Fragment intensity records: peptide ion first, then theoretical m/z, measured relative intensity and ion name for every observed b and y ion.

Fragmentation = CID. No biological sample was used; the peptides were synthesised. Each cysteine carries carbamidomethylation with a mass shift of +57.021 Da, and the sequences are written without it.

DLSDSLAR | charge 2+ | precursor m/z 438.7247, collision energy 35
175.119 2 y1
229.118 29 b2
246.156 5 y2
281.153 5 y5²⁺
316.150 8 b3
359.240 4 y3
431.177 3 b4
446.272 6 y4
518.209 2 b5
561.299 14 y5
631.293 3 b6
648.331 100 y6
702.330 2 b7

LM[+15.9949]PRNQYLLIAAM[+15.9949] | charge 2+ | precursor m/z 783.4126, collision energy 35
237.090 9 y2
261.127 2 b2
308.127 28 y3
421.212 17 y4
460.226 1 b7²⁺
514.281 2 b4
516.768 8 b8²⁺
534.296 11 y5
573.310 28 b9²⁺
628.324 2 b5
629.852 21 b10²⁺
647.380 5 y6
653.353 17 y11²⁺
665.371 38 b11²⁺
700.890 67 b12²⁺
726.871 2 y12²⁺
756.382 9 b6
810.443 3 y7
919.445 10 b7
938.502 1 y8
1032.530 27 b8
1145.614 43 b9
1258.698 100 b10
1305.698 15 y11
1329.735 39 b11
1400.772 10 b12

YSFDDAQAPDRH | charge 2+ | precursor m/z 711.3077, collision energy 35
251.103 3 b2
312.178 15 y2
397.699 2 y7²⁺
398.171 2 b3
427.205 3 y3
455.212 4 y8²⁺
513.198 17 b4
524.258 100 y4
586.260 44 y10²⁺
595.295 57 y5
628.225 24 b5
629.776 34 y11²⁺
699.262 9 b6
723.353 20 y6
794.390 44 y7
827.321 12 b7
898.358 21 b8
909.417 29 y8
995.411 2 b9
1024.444 15 y9
1110.438 7 b10
1171.513 7 y10
1258.545 1 y11
1266.539 22 b11

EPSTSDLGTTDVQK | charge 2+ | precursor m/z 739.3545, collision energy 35
275.171 5 y2
314.135 1 b3
374.240 7 y3
415.182 2 b4
431.237 2 y8²⁺
488.751 2 y9²⁺
489.267 10 y4
502.214 3 b5
532.267 2 y10²⁺
582.791 4 y11²⁺
590.314 21 y5
617.241 5 b6
626.307 13 y12²⁺
674.833 19 y13²⁺
691.362 16 y6
730.325 100 b7
748.384 60 y7
787.347 2 b8
861.468 19 y8
888.395 3 b9
976.495 19 y9
989.442 1 b10
1063.527 15 y10
1104.469 2 b11
1164.574 1 y11
1203.538 2 b12
1251.606 2 y12
1331.596 3 b13
1348.659 2 y13

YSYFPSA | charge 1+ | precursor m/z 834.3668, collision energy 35
251.103 2 b2
274.140 75 y3
414.166 36 b3
421.208 31 y4
561.234 100 b4
584.271 15 y5
658.287 22 b5
671.304 3 y6
745.319 19 b6

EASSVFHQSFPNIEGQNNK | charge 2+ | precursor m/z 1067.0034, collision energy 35
375.151 4 b4
474.219 1 b5
487.222 4 b9²⁺
503.257 1 y4
560.279 26 y5
621.288 1 b6
688.334 2 y12²⁺
689.321 17 y6
722.846 2 b13²⁺
756.863 14 y13²⁺
758.347 14 b7
802.405 7 y7
815.878 4 b15²⁺
830.397 15 y14²⁺
879.908 5 b16²⁺
886.405 22 b8
916.448 5 y8
923.448 7 y16²⁺
936.929 2 b17²⁺
966.964 13 y17²⁺
973.437 16 b9
993.951 3 b18²⁺
1002.482 18 y18²⁺
1013.501 100 y9
1120.506 39 b10
1160.569 25 y10
1217.559 2 b11
1247.601 39 y11
1331.601 4 b12
1375.660 19 y12
1444.686 14 b13
1512.719 19 y13
1573.728 21 b14
1630.750 3 b15
1659.787 9 y14
1758.808 5 b16
1872.851 2 b17

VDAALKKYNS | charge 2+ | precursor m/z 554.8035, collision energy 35
215.103 7 b2
220.093 2 y2
286.140 8 b3
299.682 2 b6²⁺
320.177 3 y5²⁺
357.177 5 b4
376.719 4 y6²⁺
383.156 3 y3
412.237 7 y7²⁺
445.261 8 b8²⁺
447.756 100 y8²⁺
470.261 11 b5
502.282 20 b9²⁺
505.269 34 y9²⁺
511.251 63 y4
598.356 3 b6
639.346 19 y5
726.451 5 b7
752.430 21 y6
823.467 8 y7
889.514 9 b8
894.504 7 y8
1009.531 1 y9

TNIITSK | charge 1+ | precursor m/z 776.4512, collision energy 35
216.098 2 b2
234.145 6 y2
329.182 78 b3
335.193 100 y3
442.266 32 b4
448.277 58 y4
543.314 40 b5
561.361 30 y5
630.346 24 b6
675.404 6 y6

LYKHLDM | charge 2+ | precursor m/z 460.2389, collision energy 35
150.058 9 y1
265.085 18 y2
277.155 14 b2
322.165 1 y5²⁺
328.200 3 b5²⁺
378.169 5 y3
385.713 100 b6²⁺
403.697 16 y6²⁺
405.250 4 b3
515.228 15 y4
542.309 4 b4
643.323 79 y5
655.393 25 b5
770.420 18 b6
806.387 20 y6

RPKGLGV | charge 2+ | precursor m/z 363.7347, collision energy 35
118.086 6 y1
175.108 45 y2
220.142 2 b4²⁺
254.161 64 b2
276.684 17 b5²⁺
285.684 32 y6²⁺
288.192 6 y3
305.195 19 b6²⁺
345.213 62 y4
382.256 34 b3
439.278 100 b4
473.308 32 y5
552.362 62 b5
570.361 21 y6
609.383 17 b6

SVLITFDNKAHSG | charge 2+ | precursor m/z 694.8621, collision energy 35
300.130 47 y3
364.670 2 y7²⁺
371.167 3 y4
413.276 14 b4
438.204 4 y8²⁺
488.728 19 y9²⁺
499.262 9 y5
514.324 10 b5
545.270 19 y10²⁺
601.812 88 y11²⁺
613.305 75 y6
651.346 14 y12²⁺
657.346 45 b12²⁺
661.392 8 b6
728.332 29 y7
776.419 7 b7
875.401 42 y8
890.462 2 b8
976.448 100 y9
1018.557 6 b9
1089.532 53 y10
1202.616 7 y11

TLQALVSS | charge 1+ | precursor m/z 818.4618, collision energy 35
343.198 3 b3
414.235 3 b4
476.271 1 y5
527.319 25 b5
604.330 4 y6
626.387 100 b6
713.419 39 b7